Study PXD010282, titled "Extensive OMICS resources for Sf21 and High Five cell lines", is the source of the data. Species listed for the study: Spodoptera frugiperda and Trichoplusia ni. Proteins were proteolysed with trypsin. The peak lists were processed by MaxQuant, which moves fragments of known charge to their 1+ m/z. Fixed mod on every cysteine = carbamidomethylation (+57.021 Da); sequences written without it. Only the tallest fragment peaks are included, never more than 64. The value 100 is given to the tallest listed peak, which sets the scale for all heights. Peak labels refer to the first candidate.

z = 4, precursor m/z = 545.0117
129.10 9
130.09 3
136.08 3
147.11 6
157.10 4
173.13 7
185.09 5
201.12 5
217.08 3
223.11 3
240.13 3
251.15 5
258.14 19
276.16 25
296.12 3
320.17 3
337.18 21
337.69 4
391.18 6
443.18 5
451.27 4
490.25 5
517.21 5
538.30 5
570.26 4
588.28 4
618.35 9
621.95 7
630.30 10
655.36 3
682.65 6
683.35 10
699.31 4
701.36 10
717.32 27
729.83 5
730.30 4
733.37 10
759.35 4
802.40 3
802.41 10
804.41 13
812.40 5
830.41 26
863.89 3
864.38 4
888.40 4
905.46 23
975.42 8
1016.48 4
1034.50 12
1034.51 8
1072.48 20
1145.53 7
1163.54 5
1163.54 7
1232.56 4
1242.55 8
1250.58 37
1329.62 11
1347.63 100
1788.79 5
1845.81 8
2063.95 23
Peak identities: 129.10 = y1-H2O, 130.09 = y1-NH3, 136.08 = immonium Y, 147.11 = y1, 157.10 = internal-PS-CO, 173.13 = a2, 185.09 = internal-PS, 201.12 = b2, 217.08 = internal-SE, 251.15 = internal-LH, 258.14 = y2-H2O, 276.16 = y2, 391.18 = y3, 443.18 = internal-EPSE, 451.27 = b4, 490.25 = y4, 517.21 = internal-HSYE, 538.30 = b5, 618.35 = y5, 621.95 = y16+++, 683.35 = b6-H2O, 701.36 = b6, 729.83 = y13-H2O++, 733.37 = y6, 802.41 = a7, 804.41 = y7, 812.40 = b7-H2O, 830.41 = b7, 863.89 = y15++, 905.46 = y8, 1016.48 = y9-H2O, 1034.50 = y9, 1145.53 = y10-H2O, 1163.54 = y10, 1232.56 = y11-H2O, 1250.58 = y11, 1329.62 = y12-H2O, 1347.63 = y12, 1845.81 = y16-H2O, 2063.95 = y18
Peptide call: LSLHSYEPSEETADKVDEK
Chance of being right: 0.99
Next best: -
Elemental formula: C93H145N23O37
Precursor error: +0.2 ppm
Explained intensity: 73%
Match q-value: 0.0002
Precursor neutral mass: 2176.018 Da
Order not fixed by the main ion series: none